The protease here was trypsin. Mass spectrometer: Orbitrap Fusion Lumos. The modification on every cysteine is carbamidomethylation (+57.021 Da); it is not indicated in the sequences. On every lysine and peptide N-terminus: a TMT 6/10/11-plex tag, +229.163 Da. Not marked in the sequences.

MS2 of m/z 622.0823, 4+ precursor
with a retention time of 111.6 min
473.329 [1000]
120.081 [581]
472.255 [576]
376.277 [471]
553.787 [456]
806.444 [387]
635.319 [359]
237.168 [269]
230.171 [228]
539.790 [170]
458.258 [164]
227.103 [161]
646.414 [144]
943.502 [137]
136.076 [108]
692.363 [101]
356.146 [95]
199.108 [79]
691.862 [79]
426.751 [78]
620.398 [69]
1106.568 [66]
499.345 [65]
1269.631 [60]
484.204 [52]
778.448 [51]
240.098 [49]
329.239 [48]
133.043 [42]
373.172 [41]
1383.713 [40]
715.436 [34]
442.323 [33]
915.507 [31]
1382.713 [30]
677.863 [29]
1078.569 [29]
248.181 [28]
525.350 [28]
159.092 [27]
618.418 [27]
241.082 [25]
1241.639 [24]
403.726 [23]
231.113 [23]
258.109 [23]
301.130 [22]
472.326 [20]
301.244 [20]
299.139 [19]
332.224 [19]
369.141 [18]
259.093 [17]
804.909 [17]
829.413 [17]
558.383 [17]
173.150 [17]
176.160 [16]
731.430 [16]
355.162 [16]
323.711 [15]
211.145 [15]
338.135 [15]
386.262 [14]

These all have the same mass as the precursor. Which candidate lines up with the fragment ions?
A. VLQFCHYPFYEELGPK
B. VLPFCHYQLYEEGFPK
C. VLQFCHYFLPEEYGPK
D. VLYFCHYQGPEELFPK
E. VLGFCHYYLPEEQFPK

E = VLGFCHYYLPEEQFPK.

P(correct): 0.99
Annotation: 376.277 y1, 473.329 y2, 237.168 y2^2+, 620.398 y3, 329.239 b1, 442.323 b2, 499.345 b3, 646.414 b4, 806.444 b5, 943.502 b6, 472.255 b6^2+, 1106.568 b7, 553.787 b7^2+, 1269.631 b8, 635.319 b8^2+, 1382.713 b9, 691.862 b9^2+, 804.909 b11^2+, 731.430 y4-17, 301.244 a1, 618.418 a4, 778.448 a5, 915.507 a6, 1078.569 a7, 1241.639 a8, 199.108 int PE-28, 211.145 int LP, 227.103 int PE, 240.098 int EQ-18, 241.082 int EE-18, 258.109 int EQ, 259.093 int EE, 301.130 int HY, 338.135 int PEE-18, 356.146 int PEE, 484.204 int PEEQ, 120.081 Imm-F, 133.043 Imm-C(cam), 136.076 Imm-Y, 230.171 intact tag, 692.363 b9^2+ M+1, 1383.713 b9 M+1